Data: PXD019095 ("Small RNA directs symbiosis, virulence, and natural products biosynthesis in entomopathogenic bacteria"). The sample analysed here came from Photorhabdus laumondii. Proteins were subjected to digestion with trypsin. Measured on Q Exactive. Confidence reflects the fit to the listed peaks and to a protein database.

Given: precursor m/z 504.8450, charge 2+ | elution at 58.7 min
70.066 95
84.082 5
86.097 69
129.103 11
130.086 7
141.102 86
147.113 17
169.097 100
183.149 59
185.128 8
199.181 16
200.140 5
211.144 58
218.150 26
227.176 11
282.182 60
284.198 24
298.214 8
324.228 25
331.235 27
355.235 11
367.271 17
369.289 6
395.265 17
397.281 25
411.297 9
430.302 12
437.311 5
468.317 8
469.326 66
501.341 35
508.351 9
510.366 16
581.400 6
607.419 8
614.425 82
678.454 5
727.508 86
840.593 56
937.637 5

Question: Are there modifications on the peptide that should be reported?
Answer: No modification to report.

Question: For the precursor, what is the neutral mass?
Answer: Subtract 1.00728 from the m/z and multiply the result by 2: 1007.675 Da.

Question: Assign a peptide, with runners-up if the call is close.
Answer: APLIIAVIAK
Probability correct: 99%

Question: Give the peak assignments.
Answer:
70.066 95 imm. P
84.082 5 imm. K-NH3
86.097 69 imm. L/I
129.103 11 y1-H2O+
130.086 7 y1-NH3+
141.102 86 a2+
147.113 17 y1+
169.097 100 b2+
183.149 59 internal-PL-CO
185.128 8 internal-IA
199.181 16 internal-LI-CO
200.140 5 y2-H2O+
211.144 58 internal-PL
218.150 26 y2+
227.176 11 internal-LI
282.182 60 b3+
284.198 24 internal-IAV
298.214 8 internal-IIA
324.228 25 internal-PLI
331.235 27 y3+
355.235 11 internal-AVIA
367.271 17 a4+
369.289 6 ?
395.265 17 b4+
397.281 25 internal-IIAV
411.297 9 internal-LIIA
430.302 12 y4+
437.311 5 internal-PLII
468.317 8 ?
469.326 66 y9++
501.341 35 y5+
508.351 9 b5+
510.366 16 ?
581.400 6 ?
607.419 8 internal-PLIIAV
614.425 82 y6+
678.454 5 b7+
727.508 86 y7+
840.593 56 y8+
937.637 5 y9+

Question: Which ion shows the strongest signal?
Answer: It is b2+ at m/z 169.097: the first 2 residues (AP), charge 1+.

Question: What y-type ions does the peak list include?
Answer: y1, y2, y3, y4, y5, y6, y7, y8 and y9.

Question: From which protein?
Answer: Putative NAD(P)H nitroreductase (GPY51_02340, A0A6L9JFI4), residues 86 to 95.